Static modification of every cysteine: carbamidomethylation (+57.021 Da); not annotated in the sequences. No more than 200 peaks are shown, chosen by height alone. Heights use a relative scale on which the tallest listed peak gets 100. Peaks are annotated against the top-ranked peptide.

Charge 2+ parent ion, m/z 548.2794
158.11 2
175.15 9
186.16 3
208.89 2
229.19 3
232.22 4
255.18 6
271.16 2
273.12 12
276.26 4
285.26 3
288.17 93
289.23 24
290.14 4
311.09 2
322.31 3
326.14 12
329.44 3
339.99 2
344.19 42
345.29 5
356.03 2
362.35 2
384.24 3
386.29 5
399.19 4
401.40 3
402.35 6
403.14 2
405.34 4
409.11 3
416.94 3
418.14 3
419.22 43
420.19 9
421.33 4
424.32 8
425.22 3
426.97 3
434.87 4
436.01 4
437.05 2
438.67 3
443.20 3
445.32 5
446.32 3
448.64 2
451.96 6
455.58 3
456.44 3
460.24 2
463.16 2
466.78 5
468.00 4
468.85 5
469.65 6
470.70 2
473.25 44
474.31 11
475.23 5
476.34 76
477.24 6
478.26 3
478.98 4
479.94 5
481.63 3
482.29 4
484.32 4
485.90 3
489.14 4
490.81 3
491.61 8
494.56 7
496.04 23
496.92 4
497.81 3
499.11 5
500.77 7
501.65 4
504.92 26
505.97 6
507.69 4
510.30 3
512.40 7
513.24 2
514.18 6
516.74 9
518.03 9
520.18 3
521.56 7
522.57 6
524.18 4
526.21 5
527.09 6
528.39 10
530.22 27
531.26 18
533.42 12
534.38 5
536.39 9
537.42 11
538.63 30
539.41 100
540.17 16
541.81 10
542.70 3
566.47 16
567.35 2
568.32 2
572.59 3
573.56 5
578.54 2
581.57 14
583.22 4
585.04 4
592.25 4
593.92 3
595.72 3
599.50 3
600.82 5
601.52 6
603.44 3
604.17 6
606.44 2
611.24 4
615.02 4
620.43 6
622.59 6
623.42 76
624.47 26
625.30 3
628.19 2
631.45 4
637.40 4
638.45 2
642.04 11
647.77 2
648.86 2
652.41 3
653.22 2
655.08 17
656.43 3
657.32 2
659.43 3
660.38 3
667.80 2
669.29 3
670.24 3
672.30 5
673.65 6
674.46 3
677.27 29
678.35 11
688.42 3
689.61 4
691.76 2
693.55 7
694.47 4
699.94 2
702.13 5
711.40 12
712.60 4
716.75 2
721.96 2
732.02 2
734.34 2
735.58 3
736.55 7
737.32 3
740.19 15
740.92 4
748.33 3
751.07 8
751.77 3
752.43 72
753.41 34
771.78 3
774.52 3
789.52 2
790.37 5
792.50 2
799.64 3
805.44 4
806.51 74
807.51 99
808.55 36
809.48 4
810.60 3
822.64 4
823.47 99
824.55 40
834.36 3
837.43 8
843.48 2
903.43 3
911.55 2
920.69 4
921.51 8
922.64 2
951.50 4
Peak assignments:
175.15  y1 +R
419.22  y3 +PF
623.42  y5 +GF
752.43  y6 +E
823.47  y7 +A
951.50  y8 +K
476.34  y8^2
504.92  y9^2 +G
273.12  b3 +SGK
344.19  b4 +A
473.25  b5 +E
530.22  b6 +G
677.27  b7 +F
921.51  b9 +PF
734.34  y6-18
255.18  b3-18
326.14  b4-18
903.43  b9-18
539.41  precursor-18^2
420.19  y3 iso1
474.31  b5 iso1
624.47  y5 iso1
678.35  b7 iso1
753.41  y6 iso1
824.55  y7 iso1
922.64  b9 iso1
Possible peptides:
1. SGKAEGFPFR, 99%
PTMs: none; Elemental formula: C50H74N14O14; Theoretical neutral mass: 1094.5509 Da; Share of listed intensity explained: 42%; Bonds covered: 8 of 9; Observed mass: 1094.544 Da

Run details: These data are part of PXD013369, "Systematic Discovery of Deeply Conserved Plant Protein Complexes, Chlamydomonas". Derived from Chlamydomonas reinhardtii. Recorded for this sample: run type: fraction series; strain: UTEX 2337 (cell wall-less); material: whole cells; extract: nuclear extract (CelLytic PN kit); method: size exclusion fractionation (BioSep-SEC-s4000), Orbitrap Fusion; fraction: 34. The proteins had been digested by trypsin. Low-resolution MS/MS; allow 0.5 m/z on fragment masses.